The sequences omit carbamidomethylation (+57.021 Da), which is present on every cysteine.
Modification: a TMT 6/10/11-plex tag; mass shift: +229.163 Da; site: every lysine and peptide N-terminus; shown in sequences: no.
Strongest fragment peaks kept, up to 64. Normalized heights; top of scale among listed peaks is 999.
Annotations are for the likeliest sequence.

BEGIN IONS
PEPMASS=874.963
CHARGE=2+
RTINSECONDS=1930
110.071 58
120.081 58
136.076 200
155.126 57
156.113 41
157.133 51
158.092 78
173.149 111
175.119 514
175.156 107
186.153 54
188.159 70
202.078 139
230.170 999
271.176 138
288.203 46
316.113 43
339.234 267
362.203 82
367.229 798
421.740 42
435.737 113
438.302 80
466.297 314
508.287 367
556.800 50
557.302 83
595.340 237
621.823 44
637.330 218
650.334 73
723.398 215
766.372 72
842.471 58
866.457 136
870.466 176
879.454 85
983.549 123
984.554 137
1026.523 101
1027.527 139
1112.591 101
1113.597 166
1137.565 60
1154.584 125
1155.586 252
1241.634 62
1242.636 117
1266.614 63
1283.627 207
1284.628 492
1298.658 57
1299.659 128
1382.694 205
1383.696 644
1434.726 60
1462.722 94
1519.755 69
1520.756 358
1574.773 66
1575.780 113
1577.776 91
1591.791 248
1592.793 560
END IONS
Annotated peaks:
175.12 y1 +R
288.20 y2 +L
508.29 y4 +GY
637.33 y5 +E
766.37 y6 +E
879.45 y7 +L
1026.52 y8 +F
1154.58 y9 +Q
1283.63 y10 +E
1382.69 y11 +V
367.23 b1 +H
466.30 b2 +V
595.34 b3 +E
723.40 b4 +Q
870.47 b5 +F
983.55 b6 +L
1112.59 b7 +E
556.80 b7 2+
1241.63 b8 +E
1298.66 b9 +G
158.09 y1-NH3
271.18 y2-NH3
1137.57 y9-NH3
339.23 a1
438.30 a2
842.47 a5
316.11 EEG internal
110.07 immonium H
120.08 immonium F
136.08 immonium Y
230.17 intact tag
984.55 b6 iso1
Putative peptide: HVEQFLEEGYLR
Confidence: tentative
Alternative assignments: HVEQFIEEGYLR (tentative)
Leucine and isoleucine cannot be told apart here.

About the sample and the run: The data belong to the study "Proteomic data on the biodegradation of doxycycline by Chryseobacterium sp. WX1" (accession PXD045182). The sample was taken from Chryseobacterium sp. P567. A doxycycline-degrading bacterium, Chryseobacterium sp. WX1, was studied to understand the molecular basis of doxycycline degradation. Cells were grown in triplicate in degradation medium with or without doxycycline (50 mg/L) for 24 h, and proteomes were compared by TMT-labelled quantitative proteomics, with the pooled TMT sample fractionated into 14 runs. The sample: strain: WX1; material: cells; time: 24 h; medium: doxycycline degradation medium. The digesting enzyme was trypsin. MS instrument: Orbitrap Exploris 480 | fragmentation: HCD.